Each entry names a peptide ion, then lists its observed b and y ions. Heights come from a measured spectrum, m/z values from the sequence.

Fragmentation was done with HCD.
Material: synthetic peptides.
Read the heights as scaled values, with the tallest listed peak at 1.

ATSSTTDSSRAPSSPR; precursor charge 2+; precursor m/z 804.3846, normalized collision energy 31
173.092 (I=0.049) = b2
175.119 (I=0.077) = y1
272.172 (I=0.102) = y2
472.749 (I=1.000) = y9++
530.263 (I=0.046) = y10++
543.289 (I=0.202) = y5
614.326 (I=0.156) = y6
718.342 (I=0.097) = y14++
944.491 (I=0.049) = y9
994.444 (I=0.089) = b10
1065.481 (I=0.089) = b11
1336.598 (I=0.125) = b14

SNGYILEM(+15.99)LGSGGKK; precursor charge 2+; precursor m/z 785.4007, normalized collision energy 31
147.113 (I=0.215) = y1
202.082 (I=0.241) = b2
259.104 (I=0.475) = b3
422.167 (I=0.358) = b4
533.304 (I=0.197) = y6
535.251 (I=0.191) = b5
574.821 (I=0.105) = y11++
646.388 (I=0.183) = y7
684.863 (I=0.275) = y13++
777.378 (I=0.109) = b7
793.424 (I=0.238) = y8
922.466 (I=0.549) = y9
1035.550 (I=1.000) = y10
1148.634 (I=0.406) = y11

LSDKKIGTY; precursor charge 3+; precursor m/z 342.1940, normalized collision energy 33
182.081 (I=1.000) = y1
201.123 (I=0.049) = b2
283.129 (I=0.176) = y2
340.150 (I=0.027) = y3
355.216 (I=0.085) = y6++
412.729 (I=0.139) = y7++
444.245 (I=0.020) = b4
453.234 (I=0.030) = y4
456.245 (I=0.152) = y8++
572.340 (I=0.133) = b5
581.329 (I=0.266) = y5
709.424 (I=0.128) = y6
824.451 (I=0.020) = y7

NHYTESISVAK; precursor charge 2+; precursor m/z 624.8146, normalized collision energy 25
147.113 (I=0.115) = y1
218.150 (I=0.176) = y2
252.109 (I=1.000) = b2
317.218 (I=0.042) = y3
404.250 (I=0.084) = y4
415.172 (I=0.273) = b3
423.193 (I=0.009) = b7++
466.709 (I=0.034) = b8++
516.220 (I=0.046) = b4
517.334 (I=0.025) = y5
551.762 (I=0.008) = b10++
567.793 (I=0.386) = y10++
604.366 (I=0.092) = y6
645.263 (I=0.042) = b5
732.295 (I=0.026) = b6
733.409 (I=0.087) = y7
834.457 (I=0.445) = y8
845.379 (I=0.037) = b7
932.411 (I=0.053) = b8
997.520 (I=0.883) = y9
1031.479 (I=0.025) = b9
1102.516 (I=0.057) = b10

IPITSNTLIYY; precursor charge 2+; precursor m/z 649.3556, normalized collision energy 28
182.081 (I=0.827) = y1
345.145 (I=1.000) = y2
727.398 (I=0.409) = b7
840.483 (I=0.661) = b8
953.567 (I=0.606) = b9
1116.630 (I=0.126) = b10

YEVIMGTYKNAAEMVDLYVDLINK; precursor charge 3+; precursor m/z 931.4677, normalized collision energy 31
147.113 (I=0.132) = y1
261.156 (I=0.360) = y2
293.113 (I=1.000) = b2
374.240 (I=0.211) = y3
392.182 (I=0.786) = b3
487.324 (I=0.228) = y4
505.266 (I=0.205) = b4
602.351 (I=0.282) = y5
636.306 (I=0.160) = b5
693.328 (I=0.119) = b6
701.419 (I=0.315) = y6
735.850 (I=0.115) = b13++
864.483 (I=0.555) = y7
908.418 (I=0.164) = b16++
918.482 (I=0.099) = y16++
977.567 (I=0.296) = y8
1092.594 (I=0.644) = y9
1144.569 (I=0.093) = y20++
1191.662 (I=0.210) = y10
1322.702 (I=0.135) = y11
1341.651 (I=0.109) = b12
1451.745 (I=0.118) = y12
1470.693 (I=0.193) = b13

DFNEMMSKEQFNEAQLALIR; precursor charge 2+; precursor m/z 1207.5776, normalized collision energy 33
175.119 (I=0.393) = y1
263.103 (I=0.206) = b2
288.203 (I=0.154) = y2
377.146 (I=0.339) = b3
401.287 (I=0.263) = y3
472.324 (I=0.354) = y4
506.188 (I=1.000) = b4
585.408 (I=0.268) = y5
637.229 (I=0.310) = b5
713.467 (I=0.202) = y6
768.269 (I=0.106) = b6
780.431 (I=0.156) = y13++
784.504 (I=0.456) = y7
823.947 (I=0.247) = y14++
889.467 (I=0.164) = y15++
913.547 (I=0.293) = y8
954.987 (I=0.152) = y16++
1019.508 (I=0.053) = y17++
1027.589 (I=0.454) = y9
1076.530 (I=0.142) = y18++
1112.439 (I=0.160) = b9
1150.064 (I=0.101) = y19++
1174.658 (I=0.551) = y10
1240.497 (I=0.076) = b10
1302.716 (I=0.427) = y11
1431.759 (I=0.468) = y12
1559.854 (I=0.048) = y13
1646.886 (I=0.068) = y14

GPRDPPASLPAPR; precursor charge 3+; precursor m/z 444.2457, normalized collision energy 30
155.081 (I=0.018) = b2
175.119 (I=0.028) = y1
213.608 (I=0.003) = b4++
220.634 (I=0.270) = y4++
262.135 (I=0.040) = b5++
272.172 (I=0.067) = y2
277.176 (I=0.020) = y5++
310.661 (I=0.045) = b6++
343.209 (I=0.048) = y3
346.180 (I=0.029) = b7++
389.696 (I=0.066) = b8++
426.210 (I=0.064) = b4
440.262 (I=1.000) = y4
446.238 (I=0.023) = b9++
453.264 (I=0.009) = y9++
523.262 (I=0.037) = b5
553.346 (I=0.034) = y5
620.315 (I=0.004) = b6
640.378 (I=0.071) = y6
691.352 (I=0.050) = b7
711.415 (I=0.026) = y7
778.384 (I=0.164) = b8
891.468 (I=0.053) = b9